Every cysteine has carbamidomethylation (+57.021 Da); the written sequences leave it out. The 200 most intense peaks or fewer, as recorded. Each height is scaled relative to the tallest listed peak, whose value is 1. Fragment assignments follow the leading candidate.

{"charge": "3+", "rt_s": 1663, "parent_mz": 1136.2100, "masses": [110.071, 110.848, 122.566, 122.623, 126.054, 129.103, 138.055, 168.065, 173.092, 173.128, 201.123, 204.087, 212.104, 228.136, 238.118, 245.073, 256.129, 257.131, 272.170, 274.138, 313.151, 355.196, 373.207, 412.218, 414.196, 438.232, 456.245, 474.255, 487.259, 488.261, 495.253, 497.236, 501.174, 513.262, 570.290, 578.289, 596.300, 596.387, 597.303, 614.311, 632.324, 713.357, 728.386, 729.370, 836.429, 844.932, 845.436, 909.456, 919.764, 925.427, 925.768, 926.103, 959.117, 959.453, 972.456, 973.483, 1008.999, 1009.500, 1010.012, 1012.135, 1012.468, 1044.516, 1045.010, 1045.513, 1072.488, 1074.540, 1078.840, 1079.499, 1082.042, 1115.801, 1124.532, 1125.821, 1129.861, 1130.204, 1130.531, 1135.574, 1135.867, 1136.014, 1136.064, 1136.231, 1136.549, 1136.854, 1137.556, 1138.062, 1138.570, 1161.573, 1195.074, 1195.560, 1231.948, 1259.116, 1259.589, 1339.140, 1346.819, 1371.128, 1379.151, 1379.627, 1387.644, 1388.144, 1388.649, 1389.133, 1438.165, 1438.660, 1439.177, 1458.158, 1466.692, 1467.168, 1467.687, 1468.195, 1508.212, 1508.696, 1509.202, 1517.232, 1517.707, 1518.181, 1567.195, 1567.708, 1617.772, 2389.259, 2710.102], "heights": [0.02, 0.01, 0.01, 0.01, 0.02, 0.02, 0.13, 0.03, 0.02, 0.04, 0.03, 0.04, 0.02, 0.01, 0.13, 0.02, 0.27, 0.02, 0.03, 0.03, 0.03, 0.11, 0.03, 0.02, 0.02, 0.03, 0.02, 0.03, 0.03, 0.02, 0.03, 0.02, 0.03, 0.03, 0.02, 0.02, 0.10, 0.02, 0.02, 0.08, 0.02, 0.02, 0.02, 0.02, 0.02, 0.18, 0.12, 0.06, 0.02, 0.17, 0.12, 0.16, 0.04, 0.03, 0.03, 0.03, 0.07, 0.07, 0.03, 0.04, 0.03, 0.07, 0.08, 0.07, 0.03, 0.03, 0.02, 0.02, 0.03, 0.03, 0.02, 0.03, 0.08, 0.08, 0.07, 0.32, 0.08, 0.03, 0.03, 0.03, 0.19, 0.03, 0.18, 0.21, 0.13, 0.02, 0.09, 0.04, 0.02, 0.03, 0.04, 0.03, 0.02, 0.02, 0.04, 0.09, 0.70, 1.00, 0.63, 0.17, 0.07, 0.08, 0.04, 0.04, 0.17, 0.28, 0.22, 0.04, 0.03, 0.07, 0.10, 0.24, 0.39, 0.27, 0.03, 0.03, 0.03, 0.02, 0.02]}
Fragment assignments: 272.17 (y2), 487.26 (y4), 713.36 (y6), 1074.54 (y9), 1161.57 (y10), 844.93 (y14(2+)), 909.46 (y15(2+)), 973.48 (y16(2+)), 1009.00 (y17(2+)), 1044.52 (y18(2+)), 1195.07 (y20(2+)), 1259.12 (y21(2+)), 1339.14 (y22(2+)), 1387.64 (y23(2+)), 1438.17 (y24(2+)), 1466.69 (y25(2+)), 1517.23 (y26(2+)), 173.09 (b2), 274.14 (b3), 373.21 (b4), 474.26 (b5), 632.32 (b7), 729.37 (b8), 836.43 (y14-NH3(2+)), 1379.15 (y23-NH3(2+)), 1458.16 (y25-NH3(2+)), 1508.21 (y26-H2O(2+)), 1508.70 (y26-NH3(2+)), 256.13 (b3-H2O), 355.20 (b4-H2O), 456.25 (b5-H2O), 513.26 (b6-H2O), 614.31 (b7-H2O), 1129.86 (precursor-H2O(3+)), 1135.87 (precursor(3+)), 173.13 (int TV-CO), 201.12 (int TV), 212.10 (int NP), 313.15 (int TNP), 501.17 (int PCQD), 110.07 (Imm-H), 257.13 (b3-H2O M+1), 488.26 (y4 M+1), 845.44 (y14(2+) M+1), 1009.50 (y17(2+) M+1), 1045.01 (y18(2+) M+1), 1045.51 (y18(2+) M+2), 1130.20 (precursor-H2O(3+) M+1), 1130.53 (precursor-H2O(3+) M+2), 1388.14 (y23(2+) M+1), 1388.65 (y23(2+) M+2), 1438.66 (y24(2+) M+1), 1509.20 (y26-NH3(2+) M+1)
Top candidate: ATTVTGTPCQDWAAQEPHRHSIFTPETNPR at M+1 (high)
Modified residues: only the fixed ones; Intensity explained: 54%; Precursor neutral mass: 3405.608 Da (M+1 peak); Order not fixed by the main ion series: A1-T2, D11-W12, P17-H20, I22-T24, P25-E26, T27-N28, P29-R30

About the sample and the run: Organism(s): Homo sapiens. The sample: material: urine; clinical group: healthy; extract: protein fraction (ultrafiltration retentate, digested); fraction: fraction 7-9; method: LC-MS/MS, Q Exactive. The data were collected using HCD fragmentation.